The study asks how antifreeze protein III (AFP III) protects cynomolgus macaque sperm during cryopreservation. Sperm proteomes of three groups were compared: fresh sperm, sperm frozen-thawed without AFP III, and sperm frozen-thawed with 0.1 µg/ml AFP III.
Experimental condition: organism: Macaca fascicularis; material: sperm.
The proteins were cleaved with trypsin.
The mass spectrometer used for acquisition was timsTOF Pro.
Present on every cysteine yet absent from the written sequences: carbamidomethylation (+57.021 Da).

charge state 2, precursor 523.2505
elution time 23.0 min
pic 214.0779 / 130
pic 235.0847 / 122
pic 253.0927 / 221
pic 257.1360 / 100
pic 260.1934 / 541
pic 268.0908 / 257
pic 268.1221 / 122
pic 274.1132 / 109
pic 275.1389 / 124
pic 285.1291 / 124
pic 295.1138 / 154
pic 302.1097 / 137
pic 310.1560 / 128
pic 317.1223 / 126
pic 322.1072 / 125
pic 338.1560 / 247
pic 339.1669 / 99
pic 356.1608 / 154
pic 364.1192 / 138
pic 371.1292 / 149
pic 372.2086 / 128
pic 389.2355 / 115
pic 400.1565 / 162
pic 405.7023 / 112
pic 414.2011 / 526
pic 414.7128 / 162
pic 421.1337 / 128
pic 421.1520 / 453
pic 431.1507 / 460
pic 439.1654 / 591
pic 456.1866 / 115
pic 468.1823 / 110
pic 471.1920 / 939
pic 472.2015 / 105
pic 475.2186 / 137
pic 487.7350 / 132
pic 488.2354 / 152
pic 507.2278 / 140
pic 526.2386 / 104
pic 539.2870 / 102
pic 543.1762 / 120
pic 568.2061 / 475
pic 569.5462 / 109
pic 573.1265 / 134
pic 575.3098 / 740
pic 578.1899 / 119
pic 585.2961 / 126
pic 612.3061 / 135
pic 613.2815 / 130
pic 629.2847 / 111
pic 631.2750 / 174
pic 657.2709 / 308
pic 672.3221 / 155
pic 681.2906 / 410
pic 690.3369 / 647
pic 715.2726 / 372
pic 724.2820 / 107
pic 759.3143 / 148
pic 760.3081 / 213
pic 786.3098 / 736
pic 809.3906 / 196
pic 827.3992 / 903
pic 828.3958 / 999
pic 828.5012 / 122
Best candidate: AFHDWELK
Est. probability: 99%
PTMs: none
Elemental formula: C50H68N12O13
Calculated mass: 1044.5029 Da
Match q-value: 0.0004
Observed mass: 1044.486 Da
Peak assignments:
pic 214.0779 / 130 = none
pic 235.0847 / 122 = none
pic 253.0927 / 221 = none
pic 257.1360 / 100 = none
pic 260.1934 / 541 = y2
pic 268.0908 / 257 = none
pic 268.1221 / 122 = none
pic 274.1132 / 109 = none
pic 275.1389 / 124 = none
pic 285.1291 / 124 = none
pic 295.1138 / 154 = none
pic 302.1097 / 137 = none
pic 310.1560 / 128 = none
pic 317.1223 / 126 = none
pic 322.1072 / 125 = none
pic 338.1560 / 247 = b3-H2O
pic 339.1669 / 99 = none
pic 356.1608 / 154 = none
pic 364.1192 / 138 = none
pic 371.1292 / 149 = none
pic 372.2086 / 128 = y3-NH3
pic 389.2355 / 115 = y3
pic 400.1565 / 162 = int. FHD
pic 405.7023 / 112 = none
pic 414.2011 / 526 = y6(2+)
pic 414.7128 / 162 = none
pic 421.1337 / 128 = none
pic 421.1520 / 453 = none
pic 431.1507 / 460 = int. DWE
pic 439.1654 / 591 = int. HDW
pic 456.1866 / 115 = none
pic 468.1823 / 110 = none
pic 471.1920 / 939 = b4
pic 472.2015 / 105 = none
pic 475.2186 / 137 = none
pic 487.7350 / 132 = y7(2+)
pic 488.2354 / 152 = y7(2+) M+1
pic 507.2278 / 140 = none
pic 526.2386 / 104 = none
pic 539.2870 / 102 = none
pic 543.1762 / 120 = none
pic 568.2061 / 475 = int. HDWE
pic 569.5462 / 109 = none
pic 573.1265 / 134 = none
pic 575.3098 / 740 = y4
pic 578.1899 / 119 = none
pic 585.2961 / 126 = none
pic 612.3061 / 135 = none
pic 613.2815 / 130 = none
pic 629.2847 / 111 = none
pic 631.2750 / 174 = none
pic 657.2709 / 308 = b5
pic 672.3221 / 155 = y5-H2O
pic 681.2906 / 410 = none
pic 690.3369 / 647 = y5
pic 715.2726 / 372 = none
pic 724.2820 / 107 = none
pic 759.3143 / 148 = none
pic 760.3081 / 213 = none
pic 786.3098 / 736 = b6
pic 809.3906 / 196 = y6-H2O
pic 827.3992 / 903 = y6
pic 828.3958 / 999 = none
pic 828.5012 / 122 = none